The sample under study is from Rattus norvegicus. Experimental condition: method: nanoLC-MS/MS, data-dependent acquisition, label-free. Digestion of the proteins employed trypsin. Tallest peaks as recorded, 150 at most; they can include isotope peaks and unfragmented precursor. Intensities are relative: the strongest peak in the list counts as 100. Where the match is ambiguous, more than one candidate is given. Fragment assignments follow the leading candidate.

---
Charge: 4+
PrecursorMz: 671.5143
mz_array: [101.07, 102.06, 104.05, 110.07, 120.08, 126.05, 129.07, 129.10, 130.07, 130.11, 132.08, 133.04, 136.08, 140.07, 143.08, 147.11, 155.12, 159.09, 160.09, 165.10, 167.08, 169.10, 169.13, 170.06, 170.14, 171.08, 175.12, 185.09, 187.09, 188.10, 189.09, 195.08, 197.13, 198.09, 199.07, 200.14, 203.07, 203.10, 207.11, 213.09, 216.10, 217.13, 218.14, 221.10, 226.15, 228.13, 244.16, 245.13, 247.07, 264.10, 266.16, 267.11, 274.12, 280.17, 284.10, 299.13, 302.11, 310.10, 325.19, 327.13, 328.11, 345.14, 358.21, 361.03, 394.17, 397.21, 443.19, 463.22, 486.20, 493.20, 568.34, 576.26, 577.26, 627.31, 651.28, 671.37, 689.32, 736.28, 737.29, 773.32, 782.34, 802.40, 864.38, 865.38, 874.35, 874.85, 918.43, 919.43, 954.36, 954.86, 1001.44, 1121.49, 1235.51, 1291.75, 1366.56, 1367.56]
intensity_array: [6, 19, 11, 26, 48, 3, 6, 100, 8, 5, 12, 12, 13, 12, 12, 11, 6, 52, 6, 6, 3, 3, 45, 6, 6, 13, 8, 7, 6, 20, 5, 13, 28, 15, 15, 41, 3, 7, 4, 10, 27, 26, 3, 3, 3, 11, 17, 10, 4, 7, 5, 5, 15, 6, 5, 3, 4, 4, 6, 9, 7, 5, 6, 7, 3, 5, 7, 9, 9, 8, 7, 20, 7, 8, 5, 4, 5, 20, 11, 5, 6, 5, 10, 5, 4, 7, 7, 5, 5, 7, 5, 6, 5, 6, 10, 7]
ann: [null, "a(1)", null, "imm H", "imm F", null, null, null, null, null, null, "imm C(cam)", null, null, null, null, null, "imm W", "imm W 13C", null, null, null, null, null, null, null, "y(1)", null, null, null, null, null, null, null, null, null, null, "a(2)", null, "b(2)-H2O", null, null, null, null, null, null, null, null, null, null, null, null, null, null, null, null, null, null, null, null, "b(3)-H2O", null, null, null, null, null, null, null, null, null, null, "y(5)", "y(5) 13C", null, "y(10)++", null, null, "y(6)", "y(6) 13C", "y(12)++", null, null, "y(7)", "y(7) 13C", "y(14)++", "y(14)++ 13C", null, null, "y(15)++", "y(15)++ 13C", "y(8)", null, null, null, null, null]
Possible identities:
#1 ETDWPFC[Carbamidomethyl]SDEDWNHKC[Carbamidomethyl]PSGC[Carbamidomethyl]R, probability 0.90
Formula: C112H155N33O39S3
Error: -1.5 ppm
Share of listed intensity explained: 29%
Bond coverage: 9 of 20
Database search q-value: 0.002
From protein: Fibrinogen alpha chain (Fga, P06399)
Protein positions: 50-70
Organism: Rattus norvegicus